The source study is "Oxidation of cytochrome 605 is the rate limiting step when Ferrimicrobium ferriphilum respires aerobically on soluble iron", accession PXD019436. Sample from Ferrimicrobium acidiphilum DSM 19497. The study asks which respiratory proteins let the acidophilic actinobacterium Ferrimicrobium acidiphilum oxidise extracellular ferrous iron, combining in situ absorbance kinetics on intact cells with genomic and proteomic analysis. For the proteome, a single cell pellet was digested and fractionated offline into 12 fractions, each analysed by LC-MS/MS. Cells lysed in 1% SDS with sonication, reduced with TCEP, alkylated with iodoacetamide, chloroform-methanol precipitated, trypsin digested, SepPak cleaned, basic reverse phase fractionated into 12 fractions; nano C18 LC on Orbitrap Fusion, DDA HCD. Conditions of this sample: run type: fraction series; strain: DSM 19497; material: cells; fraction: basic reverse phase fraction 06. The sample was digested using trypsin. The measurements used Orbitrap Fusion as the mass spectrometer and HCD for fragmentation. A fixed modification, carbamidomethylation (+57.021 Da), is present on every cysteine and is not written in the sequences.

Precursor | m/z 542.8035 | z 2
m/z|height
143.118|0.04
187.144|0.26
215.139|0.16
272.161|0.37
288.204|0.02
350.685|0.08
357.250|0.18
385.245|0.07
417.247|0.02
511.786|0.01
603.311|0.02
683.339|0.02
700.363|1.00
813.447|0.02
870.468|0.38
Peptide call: TLGIPADELR (confident, 99%)
Modifications: none
Formula: C47H81N13O16
Intensity explained: 98%
Backbone bonds with an ion: 6 of 9
Protein's organism: Ferrimicrobium acidiphilum
Stretches of unproven order: T1-L2, A6-D7, L9-R10
Interpreted peaks: y2 288.204, y3 417.247, y5 603.311, y6 700.363, y6++ 350.685, y7 813.447, y8 870.468, b2 215.139, b3 272.161, b4 385.245, y6-NH3 683.339, a2 187.144, a4 357.250